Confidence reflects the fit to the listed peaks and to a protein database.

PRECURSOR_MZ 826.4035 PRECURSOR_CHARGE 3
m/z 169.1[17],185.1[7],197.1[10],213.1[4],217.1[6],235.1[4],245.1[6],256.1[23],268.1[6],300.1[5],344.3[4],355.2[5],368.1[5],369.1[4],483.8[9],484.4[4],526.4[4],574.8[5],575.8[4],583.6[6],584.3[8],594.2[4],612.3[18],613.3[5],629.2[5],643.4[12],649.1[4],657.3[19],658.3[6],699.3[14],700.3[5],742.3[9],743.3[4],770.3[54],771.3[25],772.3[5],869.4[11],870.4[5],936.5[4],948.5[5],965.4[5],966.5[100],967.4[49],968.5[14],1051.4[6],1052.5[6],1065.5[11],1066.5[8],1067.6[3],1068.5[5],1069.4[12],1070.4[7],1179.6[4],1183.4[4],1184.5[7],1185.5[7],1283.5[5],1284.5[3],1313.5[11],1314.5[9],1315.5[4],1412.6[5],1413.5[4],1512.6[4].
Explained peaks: 185.1 -> y1 +R(+10), 256.1 -> y2 +A, 612.3 -> y6, 699.3 -> y7 +S, 869.4 -> y9 +VA, 966.5 -> y10 +P, 483.8 -> y10²⁺, 1065.5 -> y11 +V, 1069.4 -> b9, 1313.5 -> b11 +PF, 1412.6 -> b12 +V, 594.2 -> y6-H2O, 948.5 -> y10-H2O, 245.1 -> b2-NH3, 965.4 -> b8-NH3, 1051.4 -> b9-H2O, 629.2 -> a5, 742.3 -> a6, 657.3 -> b5 or b11²⁺, 770.3 -> y8 or b6, 613.3 -> y6 iso1, 700.3 -> y7 iso1, 870.4 -> y9 iso1, 967.4 -> y10 iso1, 1066.5 -> y11 iso1, 1070.4 -> b9 iso1, 1314.5 -> b11 iso1, 1413.5 -> b12 iso1
Candidate sequences:
- FNEEHIPDSPFVVPVASPSGDAR(+10) (almost certain)
Modifications: a heavy SILAC label on R23
Calculated mass: 2476.1898 Da
Mass error: -0.5 ppm
Share of listed intensity explained: 65%
Protein's organism: Homo sapiens
Precursor neutral mass: 2476.189 Da

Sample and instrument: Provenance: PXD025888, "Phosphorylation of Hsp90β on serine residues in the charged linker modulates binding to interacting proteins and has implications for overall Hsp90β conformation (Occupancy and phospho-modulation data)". The sample was taken from Homo sapiens. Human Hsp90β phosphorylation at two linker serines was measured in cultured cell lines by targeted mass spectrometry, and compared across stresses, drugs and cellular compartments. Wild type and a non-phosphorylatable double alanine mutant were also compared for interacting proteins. The experiment used Orbitrap Fusion as its mass spectrometer. Expect fragment mass errors of up to 0.5 m/z.